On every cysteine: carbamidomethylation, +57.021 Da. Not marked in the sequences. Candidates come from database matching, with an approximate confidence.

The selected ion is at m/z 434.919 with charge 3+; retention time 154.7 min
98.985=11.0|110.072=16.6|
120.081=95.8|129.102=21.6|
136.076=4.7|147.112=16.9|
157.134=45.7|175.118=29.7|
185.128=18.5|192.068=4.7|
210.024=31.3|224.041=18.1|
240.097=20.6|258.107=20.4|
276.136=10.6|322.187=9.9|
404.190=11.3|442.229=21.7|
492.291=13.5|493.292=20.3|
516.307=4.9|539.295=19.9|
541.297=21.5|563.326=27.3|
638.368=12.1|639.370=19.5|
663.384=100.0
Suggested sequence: AIEQVVFQQIK (0.99)
Molecular formula: C60H99N15O17; Calculated mass: 1301.7343 Da; Cleavages seen: 5 of 10; Protein's organism: Pseudomonas putida; Precursor neutral mass: 1301.735 Da; Order not shown by the fragments: A1-I2, E3-Q4, F7-I10
Fragment assignments: 120.081 Imm-F, 129.102 y1-H2O, 147.112 y1, 157.134 a2, 185.128 b2, 240.097 internal EQ-H2O, 258.107 internal EQ, 276.136 internal FQ, 404.190 internal FQQ, 442.229 b4, 541.297 b5, 663.384 y5

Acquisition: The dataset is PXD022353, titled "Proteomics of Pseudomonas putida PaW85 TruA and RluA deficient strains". Source organism: Pseudomonas putida KT2440. Recorded for this sample: strain: PaW85 (KT2440 isogenic); material: whole cells; genotype: wild type; medium: M9 glucose + casamino acids; time: mid-log phase. The proteins had been digested by trypsin. Instrument: LTQ Orbitrap XL.